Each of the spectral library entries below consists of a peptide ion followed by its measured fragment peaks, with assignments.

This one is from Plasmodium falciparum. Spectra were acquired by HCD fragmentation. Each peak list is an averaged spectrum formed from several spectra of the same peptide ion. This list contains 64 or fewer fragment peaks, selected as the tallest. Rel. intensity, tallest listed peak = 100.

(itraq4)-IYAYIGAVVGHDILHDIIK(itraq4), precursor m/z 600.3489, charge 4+
110.071 17 immonium H
136.076 34 immonium Y
145.108 9 tag ion
167.093 7 int(GH-CO)
171.113 6 int(IG)
175.119 7
195.088 13 int(GH)
201.124 7
228.135 12 int(GAV)
253.094 19 int(HD)
258.194 9 b(1)
291.216 61 y(1)
294.156 6 int(VGH)
310.115 30 int(GHD)
366.178 16 int(HDI)
384.725 8
385.240 14 y(5) 2+
395.206 6
404.300 56 y(2)
409.184 15 int(VGHD)
413.236 20
416.580 7 y(9) 3+
416.914 7 y(9) 3+ isotope
421.258 12 b(2)
423.198 17 int(GHDI)
435.587 7 y(10) 3+
435.921 9 y(10) 3+ isotope
448.754 6
464.300 6 a(3)
468.610 11 y(11) 3+
479.262 13 int(HDIL)
490.291 7
492.295 96 b(3)
517.385 40 y(3)
522.267 11
536.283 11
555.837 12 y(8) 2+
624.367 23 y(9) 2+
627.364 25 a(4)
628.006 8 b(16) 3+
628.342 11 b(16) 3+ isotope
628.375 6 a(4) isotope
632.413 48 y(4)
635.354 15
652.877 53 y(10) 2+
654.369 7
655.358 100 b(4)
702.414 39 y(11) 2+
749.394 6
751.946 12 y(12) 2+
752.448 12 y(5)-NH3
758.921 10 b(13) 2+
768.444 20 b(5)
769.470 41 y(5)
787.968 7
788.371 10
815.464 8 b(14) 2+
815.972 27 y(14) 2+
825.464 57 b(6)
882.555 25 y(6)
887.439 8
896.502 37 b(7)
995.641 8 y(7)
1110.666 12 y(8)
Assignment confidence: 99%

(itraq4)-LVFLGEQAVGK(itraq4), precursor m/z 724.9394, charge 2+
110.071 11
129.102 4
136.076 7
143.103 3
145.109 54 tag ion
175.119 5
185.165 3
187.071 5 int(GE)
199.108 7
213.160 3
219.150 3 int(VF-CO)
226.119 4
227.103 9
228.135 5 int(AVG)
228.182 5
230.198 17 a(1)
233.165 4
240.098 4 int(EQ-H2O)
247.145 3 int(VF)
258.109 3 int(EQ)
258.193 46 b(1)
291.215 50 y(1)
299.172 3 int(QAV)
315.131 7 int(GEQ)
329.267 7 a(2)
341.146 3
346.233 4
348.237 100 y(2)
357.262 46 b(2)
360.229 3 int(VFL)
362.254 29
386.168 8 int(GEQA)
388.268 3
404.299 5
447.306 48 y(3)
476.337 33 a(3)
483.306 3
499.253 3
502.328 3
504.331 67 b(3)
518.343 37 y(4)
589.421 9 a(4)
617.416 20 b(4)
628.390 6
629.372 35 y(5)-NH3
646.402 17 y(5)
674.437 10 b(5)
715.934 4 precursor-H2O 2+
716.432 4 precursor-NH3 2+
745.388 3
757.435 4 y(6)-H2O
775.439 9 y(6)
803.480 10 b(6)
814.454 4 y(7)-H2O
815.445 3 y(7)-NH3
820.507 3
831.468 4
832.466 64 y(7)
931.539 7 b(7)
945.550 26 y(8)
1002.576 6 b(8)
1092.619 23 y(9)
1191.688 10 y(10)
1304.776 12
Assignment confidence: 99%

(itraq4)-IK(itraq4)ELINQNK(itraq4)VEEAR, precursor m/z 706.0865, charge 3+
110.072 35
136.075 26
145.109 46 tag ion
158.092 28 y(1)-NH3
163.119 15
175.119 50 y(1)
211.118 15
229.129 17 y(2)-NH3
246.156 77 y(2)
291.215 100
316.222 16
330.220 44 b(3) 2+
348.237 15
372.764 20
375.198 23 y(3)
386.762 19 b(4) 2+
388.267 13
402.247 19
404.299 17
443.307 18 b(5) 2+
454.245 15
495.279 27 y(7) 2+
498.266 33
500.327 26 b(6) 2+
504.239 14 y(4)
508.840 19
517.819 15
525.273 14
530.389 20 b(2)
533.787 29
541.344 37
559.359 15
564.357 14 b(7) 2+
583.288 19
603.309 39 y(5)
616.323 36 y(9) 2+
628.414 17 int(K(itraq4)ELI)
646.343 17
646.885 95
663.356 23
663.411 81
672.873 13 y(10) 2+
678.405 31
683.903 17
684.401 45
688.438 14
689.335 15
694.324 20
696.898 16
700.413 93 precursor-NH3 3+
711.347 18
722.433 14
729.416 21 y(11) 2+
757.475 36 b(9) 2+
772.519 20 b(4)
807.010 18 b(10) 2+
807.510 21 b(10) 2+ isotope
824.429 24
871.529 19 b(11) 2+
930.037 20 y(13) 2+
930.536 26 y(13) 2+ isotope
936.052 43 b(12) 2+
986.574 77
1049.541 15
Assignment confidence: 99%

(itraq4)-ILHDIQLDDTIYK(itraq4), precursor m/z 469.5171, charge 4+
101.072 12 immonium Q
110.072 10 immonium H
127.087 9
129.103 4
136.076 47 immonium Y
145.109 16 tag ion
155.082 10
171.077 3
187.145 3
197.130 5
201.125 7 int(DI-CO)
214.156 3 int(IQ-CO)
217.083 5 int(DT)
225.125 4
227.644 5 y(2) 2+
228.135 5
228.183 3
229.120 6 int(DI)
230.199 3 a(1)
240.676 5
242.151 5 int(IQ)
246.194 5
249.161 3
253.095 4 int(HD)
254.673 11 b(3) 2+
258.194 7 b(1)
259.154 11
263.141 36
276.194 6
289.212 3
291.216 100 y(1)
301.201 5
312.187 53 b(4) 2+
314.100 4 int(DDT-H2O)
332.111 3 int(DDT)
345.727 3
354.732 20
357.179 4 int(DIQ)
358.224 27
366.180 6 int(LHD)
368.729 15 b(5) 2+
371.280 7 b(2)
377.243 11
390.286 10
404.302 7
418.762 11
432.759 39 b(6) 2+
452.278 5
454.201 3
454.281 96 y(2)
466.791 3
480.344 5 a(3)
493.294 12
502.266 3 y(11) 3+
508.340 6 b(3)
521.288 23
546.816 5 b(8) 2+
567.368 4 y(3)
604.329 4 b(9) 2+
620.357 5
623.367 41 b(4)
677.381 11
736.453 14 b(5)
864.512 6 b(6)
Assignment confidence: 99%

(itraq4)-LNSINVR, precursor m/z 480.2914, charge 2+
145.109 12 tag ion
158.092 5 y(1)-NH3
163.120 5
175.119 7 y(1)
186.124 3
212.103 2
230.198 3 a(1)
258.193 5 b(1)
274.188 3 y(2)
291.215 26
301.199 4
357.718 3
362.253 18
371.204 5 y(3)-NH3
372.236 4 b(2)
387.247 5
388.231 9 y(3)
388.268 5
404.299 8
405.258 5
415.243 5
428.797 3
431.273 3 a(3)
433.289 4
441.258 18 b(3)-H2O
447.266 3
458.808 4
471.282 5 precursor-H2O 2+
471.778 7 precursor-NH3 2+
475.338 9
487.336 7
501.315 10 y(4)
510.837 3
514.310 5
518.342 5
529.320 4
540.328 3
544.358 3 a(4)
554.342 13 b(4)-H2O
572.354 3 b(4)
580.358 4
586.370 5
588.347 25 y(5)
604.380 7
647.393 4
649.427 2
651.396 5
684.383 3 y(6)-H2O
685.362 8 y(6)-NH3
686.397 19 b(5)
702.389 84 y(6)
704.451 4
713.357 3
715.413 5
732.441 4
785.464 5 b(6)
797.464 4
798.448 4
814.461 7
815.473 100
817.469 2
817.530 4
826.441 3
827.444 4
Assignment confidence: 99%

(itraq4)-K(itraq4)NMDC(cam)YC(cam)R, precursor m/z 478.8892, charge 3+
110.071 59
136.076 44 immonium Y
141.102 5
143.109 5
145.108 44 tag ion
158.092 17 y(1)-NH3
163.119 23
167.081 9
175.119 55 y(1)
183.113 6
195.159 36
212.103 13
213.087 7
228.183 21
232.141 7
235.119 11
272.171 12
291.215 81
296.105 9
301.199 19
317.701 28
331.699 15 b(3) 2+
335.149 12 y(2)
348.236 19
374.251 19
378.246 7
387.247 11
388.267 13
388.712 9
389.212 100 b(4) 2+
392.262 16
402.246 9
405.259 15
415.243 5
423.723 20
455.229 15
469.230 19 b(5) 2+
469.733 20 b(5) 2+ isotope
472.885 6 precursor-H2O 3+
473.215 19 precursor-NH3 3+
498.215 18 y(3)
531.349 14 b(2)
538.276 8
569.304 5
633.313 12
645.779 27
646.278 27
651.263 6
652.264 7
658.244 80 y(4)
660.242 7
773.271 36 y(5)
904.312 8 y(6)
1018.356 17 y(7)
Assignment confidence: 99%